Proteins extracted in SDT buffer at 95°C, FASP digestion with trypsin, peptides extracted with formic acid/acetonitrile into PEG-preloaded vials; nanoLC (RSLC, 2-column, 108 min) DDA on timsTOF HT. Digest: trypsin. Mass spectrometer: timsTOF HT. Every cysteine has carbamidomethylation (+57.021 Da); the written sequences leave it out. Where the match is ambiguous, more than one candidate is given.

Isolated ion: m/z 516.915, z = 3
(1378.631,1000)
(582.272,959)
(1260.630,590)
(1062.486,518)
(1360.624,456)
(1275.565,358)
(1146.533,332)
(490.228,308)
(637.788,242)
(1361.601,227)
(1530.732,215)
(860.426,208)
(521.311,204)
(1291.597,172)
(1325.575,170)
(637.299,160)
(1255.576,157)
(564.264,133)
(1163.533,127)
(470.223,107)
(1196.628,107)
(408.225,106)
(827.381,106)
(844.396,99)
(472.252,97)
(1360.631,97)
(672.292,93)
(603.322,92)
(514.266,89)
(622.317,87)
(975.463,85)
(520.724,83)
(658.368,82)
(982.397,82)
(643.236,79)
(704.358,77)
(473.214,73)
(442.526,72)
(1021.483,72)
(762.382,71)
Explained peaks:
408.225 → y3 +NFK
521.311 → y4 +L
658.368 → y5 +H
860.426 → y7 +DS
975.463 → y8 +D
1062.486 → y9 +S
1163.533 → y10 +T
582.272 → y10++
1291.597 → y11 +Q
1378.631 → y12 +S
1255.576 → b12
637.299 → y11-H2O++
637.788 → y11-NH3++
1360.624 → y12-H2O
1361.601 → y12-NH3
470.223 → b5-NH3
672.292 → b7-NH3
Rank 1: GLSQTSDDSHLNFK
Match probability: 99%
Formula: C65H101N19O25
Calculated mass: 1547.7216 Da
Cleavages seen: 10 of 13
Measured neutral mass: 1547.723 Da